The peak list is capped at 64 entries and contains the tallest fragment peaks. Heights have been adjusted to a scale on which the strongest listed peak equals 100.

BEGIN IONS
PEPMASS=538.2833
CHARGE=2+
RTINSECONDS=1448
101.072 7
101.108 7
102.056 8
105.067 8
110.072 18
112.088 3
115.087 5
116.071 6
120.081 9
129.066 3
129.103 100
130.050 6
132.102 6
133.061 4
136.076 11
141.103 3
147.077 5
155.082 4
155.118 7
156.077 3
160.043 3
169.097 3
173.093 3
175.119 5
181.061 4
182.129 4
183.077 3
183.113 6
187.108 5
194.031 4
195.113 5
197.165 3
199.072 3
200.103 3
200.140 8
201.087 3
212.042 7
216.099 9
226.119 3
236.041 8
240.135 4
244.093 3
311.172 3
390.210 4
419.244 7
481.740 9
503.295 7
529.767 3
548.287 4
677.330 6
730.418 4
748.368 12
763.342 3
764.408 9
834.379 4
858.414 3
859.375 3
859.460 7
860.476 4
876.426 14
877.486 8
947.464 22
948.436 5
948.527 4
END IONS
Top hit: KAQAEEMRL
Conf.: 99%
PTMs: none | Explained intensity: 26% | Bond coverage: 7 of 8 | Precursor neutral mass: 1074.552 Da | Order taken from the database: M7-R8
Annotated peaks: 101.07 is Imm-Q | 101.11 is a_1 | 102.06 is Imm-E | 112.09 is Imm-R-NH3 | 132.10 is y_1 | 182.13 is b_2-H2O | 183.11 is b_2-NH3 | 200.14 is b_2 | 311.17 is b_3-NH3 | 419.24 is y_3 | 529.77 is parent-NH3 2+ | 548.29 is y_4 | 677.33 is y_5 | 748.37 is y_6 | 858.41 is y_7-H2O | 876.43 is y_7 | 947.46 is y_8

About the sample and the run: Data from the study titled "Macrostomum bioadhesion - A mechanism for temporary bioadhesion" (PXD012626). The sample originates from Macrostomum lignano. Recorded for this sample: strain: DV1; material: tail tissue; extract: deglycosylated. Cleaved with Lys-N. Spectra from Q Exactive, fragmentation method HCD.